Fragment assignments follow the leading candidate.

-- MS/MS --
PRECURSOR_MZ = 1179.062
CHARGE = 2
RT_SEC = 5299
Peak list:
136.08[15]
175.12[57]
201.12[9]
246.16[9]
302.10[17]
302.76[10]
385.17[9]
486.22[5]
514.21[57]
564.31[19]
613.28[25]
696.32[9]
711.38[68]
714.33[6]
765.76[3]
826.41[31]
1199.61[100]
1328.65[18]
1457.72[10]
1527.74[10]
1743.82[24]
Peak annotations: 175.12 y1 +R, 564.31 y4 +FLE, 711.38 y5 +F, 826.41 y6 +D, 1199.61 y9 +PYL, 1328.65 y10 +E, 1527.74 y12 +AQ, 1743.82 y14 +TD, 201.12 b2 +LS, 136.08 Y immonium
Plausible peptides:
* LSNAEVTDAQEPYLDFFLER (confidence 90%)
PTMs: none | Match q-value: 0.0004 | Neutral mass: 2356.109 Da

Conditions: Sample conditions: organism: Homo sapiens (ancient); material: dental calculus; extract: demineralized, SP3 protein extraction. The proteins had been digested by trypsin. For these measurements the instrument was Q Exactive.